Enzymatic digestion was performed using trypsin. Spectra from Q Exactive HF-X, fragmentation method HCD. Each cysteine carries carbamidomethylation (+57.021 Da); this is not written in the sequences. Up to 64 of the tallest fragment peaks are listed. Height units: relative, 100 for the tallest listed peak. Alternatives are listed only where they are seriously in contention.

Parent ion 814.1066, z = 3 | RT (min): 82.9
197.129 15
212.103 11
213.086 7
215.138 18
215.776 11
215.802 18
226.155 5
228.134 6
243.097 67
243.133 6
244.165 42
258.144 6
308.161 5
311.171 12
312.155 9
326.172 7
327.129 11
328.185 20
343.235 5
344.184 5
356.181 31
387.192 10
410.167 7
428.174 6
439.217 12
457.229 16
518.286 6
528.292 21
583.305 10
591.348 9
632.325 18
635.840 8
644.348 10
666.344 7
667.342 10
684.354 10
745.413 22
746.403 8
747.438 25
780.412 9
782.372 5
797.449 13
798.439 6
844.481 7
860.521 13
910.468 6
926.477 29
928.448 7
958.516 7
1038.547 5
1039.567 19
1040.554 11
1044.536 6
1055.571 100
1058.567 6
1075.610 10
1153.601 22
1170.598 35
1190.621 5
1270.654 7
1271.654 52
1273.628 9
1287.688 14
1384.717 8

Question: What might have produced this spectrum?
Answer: KEEPVTLELNPDNTLGVTFVPK, secure, 99%

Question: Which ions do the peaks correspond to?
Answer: 226.155 (y2-18), 244.165 (y2), 258.144 (b2), 308.161 (EPV-18 internal), 326.172 (EPV internal), 327.129 (NPD internal), 343.235 (y3), 387.192 (b3), 428.174 (PDNT internal), 583.305 (b5), 591.348 (y5), 635.840 (y12-17(2+)), 644.348 (y12(2+)), 666.344 (b6-18), 684.354 (b6), 747.438 (y7), 780.412 (b7-17), 782.372 (b14-17(2+)), 860.521 (y8), 926.477 (b8), 1039.567 (b9), 1075.610 (y10), 1153.601 (b10), 1270.654 (y12-17), 1287.688 (y12), 1384.717 (y13-17)

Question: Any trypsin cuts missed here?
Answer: Number missed: 1, directly after K1.

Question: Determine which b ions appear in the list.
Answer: b2, b3, b5, b6, b8, b9 and b10.

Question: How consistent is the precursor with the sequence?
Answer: Calc. m/z 814.1038, error +3.4 ppm.